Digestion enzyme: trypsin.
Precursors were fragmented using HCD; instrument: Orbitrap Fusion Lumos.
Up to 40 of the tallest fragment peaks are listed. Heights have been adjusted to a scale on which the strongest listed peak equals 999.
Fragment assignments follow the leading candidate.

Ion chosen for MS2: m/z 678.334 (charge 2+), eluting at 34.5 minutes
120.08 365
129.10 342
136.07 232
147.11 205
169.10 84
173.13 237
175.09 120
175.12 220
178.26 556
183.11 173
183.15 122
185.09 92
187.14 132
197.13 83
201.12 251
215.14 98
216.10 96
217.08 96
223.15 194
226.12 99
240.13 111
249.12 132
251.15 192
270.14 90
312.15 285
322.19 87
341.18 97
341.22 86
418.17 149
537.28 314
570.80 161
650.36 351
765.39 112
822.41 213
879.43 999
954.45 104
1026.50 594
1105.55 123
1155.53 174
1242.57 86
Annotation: 879.43 -> y8+, 1026.50 -> y9+, 120.08 -> immonium F, 650.36 -> y5+, 537.28 -> y4+, 312.15 -> b3-H2O+, 201.12 -> b2+, 173.13 -> a2+, 175.12 -> y1+, 822.41 -> y7+, 1155.53 -> y10+, 183.11 -> b2-H2O+, 765.39 -> y6+, 216.10 -> internal SQ, 217.08 -> internal SE, 322.19 -> y2+, 1242.57 -> y11+
Rank 1: LSEFGGDISQFR, probability 0.99
Molecular formula: C60H90N16O20; Intensity explained: 56%; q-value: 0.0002; Neutral mass: 1354.653 Da